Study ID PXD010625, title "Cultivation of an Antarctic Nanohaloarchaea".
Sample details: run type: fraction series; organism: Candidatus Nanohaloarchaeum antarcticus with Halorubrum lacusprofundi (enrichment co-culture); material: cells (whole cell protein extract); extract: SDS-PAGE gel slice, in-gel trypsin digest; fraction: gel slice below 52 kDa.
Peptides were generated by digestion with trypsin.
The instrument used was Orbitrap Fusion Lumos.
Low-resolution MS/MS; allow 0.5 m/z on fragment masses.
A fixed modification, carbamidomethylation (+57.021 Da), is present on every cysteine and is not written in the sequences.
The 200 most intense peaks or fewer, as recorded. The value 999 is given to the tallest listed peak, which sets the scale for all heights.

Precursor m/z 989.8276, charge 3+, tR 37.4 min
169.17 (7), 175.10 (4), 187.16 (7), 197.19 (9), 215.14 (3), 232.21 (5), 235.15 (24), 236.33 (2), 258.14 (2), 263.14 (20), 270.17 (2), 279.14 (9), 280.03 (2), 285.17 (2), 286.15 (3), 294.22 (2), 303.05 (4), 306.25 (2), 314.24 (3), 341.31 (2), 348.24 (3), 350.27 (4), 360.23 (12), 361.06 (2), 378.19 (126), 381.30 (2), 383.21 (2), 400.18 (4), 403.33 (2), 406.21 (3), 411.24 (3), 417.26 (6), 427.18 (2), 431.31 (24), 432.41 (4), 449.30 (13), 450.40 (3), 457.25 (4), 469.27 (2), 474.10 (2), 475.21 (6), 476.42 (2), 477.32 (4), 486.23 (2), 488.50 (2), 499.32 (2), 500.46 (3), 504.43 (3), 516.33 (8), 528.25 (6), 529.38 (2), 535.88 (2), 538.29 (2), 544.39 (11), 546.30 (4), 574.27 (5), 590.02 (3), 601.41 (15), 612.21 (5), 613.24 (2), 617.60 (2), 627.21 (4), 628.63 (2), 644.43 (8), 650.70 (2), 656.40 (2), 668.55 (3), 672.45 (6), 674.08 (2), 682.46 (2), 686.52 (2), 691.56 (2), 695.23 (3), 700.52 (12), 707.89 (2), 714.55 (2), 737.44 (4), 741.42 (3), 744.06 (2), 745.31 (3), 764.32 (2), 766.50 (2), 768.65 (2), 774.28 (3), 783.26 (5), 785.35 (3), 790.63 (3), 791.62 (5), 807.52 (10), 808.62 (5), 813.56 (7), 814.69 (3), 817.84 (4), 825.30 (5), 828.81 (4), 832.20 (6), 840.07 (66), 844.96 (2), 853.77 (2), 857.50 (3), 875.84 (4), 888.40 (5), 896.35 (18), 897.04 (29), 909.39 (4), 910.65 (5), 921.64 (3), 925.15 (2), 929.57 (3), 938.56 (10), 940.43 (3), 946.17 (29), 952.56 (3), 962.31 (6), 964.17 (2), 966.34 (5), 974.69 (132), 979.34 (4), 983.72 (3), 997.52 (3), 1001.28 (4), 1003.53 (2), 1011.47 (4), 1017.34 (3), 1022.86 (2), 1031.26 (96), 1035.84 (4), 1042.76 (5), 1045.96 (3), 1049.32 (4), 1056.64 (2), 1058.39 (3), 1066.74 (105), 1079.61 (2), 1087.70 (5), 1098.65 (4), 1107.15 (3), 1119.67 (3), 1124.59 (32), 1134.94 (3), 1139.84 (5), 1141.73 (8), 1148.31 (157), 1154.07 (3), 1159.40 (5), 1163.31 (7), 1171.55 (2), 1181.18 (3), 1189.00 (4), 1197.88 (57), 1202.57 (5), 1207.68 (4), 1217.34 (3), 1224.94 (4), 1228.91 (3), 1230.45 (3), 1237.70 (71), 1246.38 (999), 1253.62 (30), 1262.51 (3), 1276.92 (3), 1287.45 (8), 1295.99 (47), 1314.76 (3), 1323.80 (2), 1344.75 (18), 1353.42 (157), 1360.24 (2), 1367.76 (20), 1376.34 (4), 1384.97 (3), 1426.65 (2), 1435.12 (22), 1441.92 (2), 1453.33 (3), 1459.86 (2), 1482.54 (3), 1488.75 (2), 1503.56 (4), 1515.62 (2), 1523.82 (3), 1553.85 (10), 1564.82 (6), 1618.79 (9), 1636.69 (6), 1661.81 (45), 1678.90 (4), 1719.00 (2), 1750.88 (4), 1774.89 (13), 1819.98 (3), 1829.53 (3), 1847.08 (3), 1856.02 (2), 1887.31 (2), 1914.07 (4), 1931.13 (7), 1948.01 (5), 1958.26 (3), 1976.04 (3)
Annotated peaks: a2+ at 235.15, b2+ at 263.14, b3+ at 378.19, y15++ at 840.07, y17++ at 946.17, y18++ at 974.69, y19++ at 1031.26, y20++ at 1066.74, y10+ at 1124.59, y21++ at 1148.31, y22++ at 1197.88, y23++ at 1246.38, y11+ at 1253.62, y24++ at 1295.99, y25++ at 1353.42, y26++ at 1435.12, y15-NH3+ at 1661.81
Peptide: VYDVPVYALGVLPGRDEGEMYQVNAGR
P(correct): 0.99
Monoisotopic mass: 2966.4596 Da; Precursor mass error: +0.4 ppm; Share of listed intensity explained: 71%; Cleavages seen: 13 of 26